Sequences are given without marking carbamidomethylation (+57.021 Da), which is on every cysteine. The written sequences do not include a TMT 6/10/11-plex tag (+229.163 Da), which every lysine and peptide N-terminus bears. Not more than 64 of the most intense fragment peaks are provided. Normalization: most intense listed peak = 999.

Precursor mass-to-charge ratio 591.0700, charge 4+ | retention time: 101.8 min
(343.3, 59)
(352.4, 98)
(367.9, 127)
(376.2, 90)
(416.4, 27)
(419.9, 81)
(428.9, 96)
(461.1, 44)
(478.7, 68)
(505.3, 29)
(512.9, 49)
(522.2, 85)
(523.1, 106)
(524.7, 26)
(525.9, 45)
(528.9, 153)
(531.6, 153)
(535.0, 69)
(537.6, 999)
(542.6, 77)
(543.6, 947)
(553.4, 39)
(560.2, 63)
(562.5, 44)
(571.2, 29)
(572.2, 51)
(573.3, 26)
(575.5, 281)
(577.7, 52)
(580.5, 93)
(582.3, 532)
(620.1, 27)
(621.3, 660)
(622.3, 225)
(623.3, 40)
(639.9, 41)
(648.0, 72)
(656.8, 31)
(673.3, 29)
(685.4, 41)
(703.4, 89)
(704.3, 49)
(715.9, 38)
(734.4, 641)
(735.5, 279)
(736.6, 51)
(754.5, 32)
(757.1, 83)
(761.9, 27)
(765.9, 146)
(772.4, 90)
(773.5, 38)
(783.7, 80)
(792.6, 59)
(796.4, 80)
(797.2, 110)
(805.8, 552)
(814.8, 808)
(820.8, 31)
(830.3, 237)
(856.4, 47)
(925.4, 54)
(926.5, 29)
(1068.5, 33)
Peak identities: {"y4++": 352.4, "b4++": 367.9, "y1": 376.2, "y5++": 428.9, "y2": 505.3, "b2": 522.2, "y8-H2O++": 575.5, "b3": 621.3, "b3 iso1": 622.3, "y4-H2O": 685.4, "y4": 703.4, "y4 iso1": 704.3, "b4": 734.4, "b4 iso1": 735.5, "y11++": 765.9, "y12++": 814.8, "b12++": 830.3, "y5": 856.4, "y7": 1068.5}
Possible peptides:
  EYVLPSFEVIVEPTEK and an aluminium ion in place of three protons (+23.958 Da), position not fixed by the fragments | 0.90
Source protein: Complement C3 (C3, P01024) | Taxon: Homo sapiens | Neutral mass: 2360.251 Da

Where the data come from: Material from Homo sapiens was analysed. BALF supernatant filtered, concentrated, albumin/IgG depleted, acetone precipitated, FASP trypsin digestion, TMT 10-plex labelling, pooled, C18 StageTip high-pH fractionation (10 fractions); nanoLC C18, Orbitrap Fusion Lumos, positive DDA SPS-MS3. The sample: material: bronchoalveolar lavage fluid supernatant; mixed groups: active TB pretreatment and end of treatment in one TMT set; extract: albumin and IgG depleted, C18 StageTip fractionated peptides; fraction: fraction 5. Proteolysis: trypsin. Measured on Orbitrap Fusion Lumos (CID). Low-resolution MS/MS; allow 0.5 m/z on fragment masses.